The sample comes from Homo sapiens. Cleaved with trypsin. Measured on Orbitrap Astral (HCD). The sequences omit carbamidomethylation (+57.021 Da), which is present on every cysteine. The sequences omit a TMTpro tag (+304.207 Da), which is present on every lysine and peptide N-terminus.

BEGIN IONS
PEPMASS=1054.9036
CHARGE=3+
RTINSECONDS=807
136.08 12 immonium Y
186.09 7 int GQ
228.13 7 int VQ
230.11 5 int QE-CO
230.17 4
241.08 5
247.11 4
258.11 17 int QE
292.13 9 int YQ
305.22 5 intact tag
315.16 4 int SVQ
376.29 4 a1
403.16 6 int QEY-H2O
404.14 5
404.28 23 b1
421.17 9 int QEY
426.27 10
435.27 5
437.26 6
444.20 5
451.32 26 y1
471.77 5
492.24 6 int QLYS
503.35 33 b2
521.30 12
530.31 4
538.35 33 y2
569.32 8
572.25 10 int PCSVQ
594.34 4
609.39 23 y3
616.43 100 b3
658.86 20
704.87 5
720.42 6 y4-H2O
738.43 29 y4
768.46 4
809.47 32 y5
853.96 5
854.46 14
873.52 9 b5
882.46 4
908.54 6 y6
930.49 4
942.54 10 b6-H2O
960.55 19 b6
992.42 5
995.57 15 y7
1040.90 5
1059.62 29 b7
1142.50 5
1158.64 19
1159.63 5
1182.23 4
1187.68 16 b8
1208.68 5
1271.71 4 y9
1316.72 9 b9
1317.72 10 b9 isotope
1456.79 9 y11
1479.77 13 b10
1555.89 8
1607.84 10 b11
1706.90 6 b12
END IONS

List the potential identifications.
{"VVLPCSVQEYQVGQLYSVAEASK": 0.99}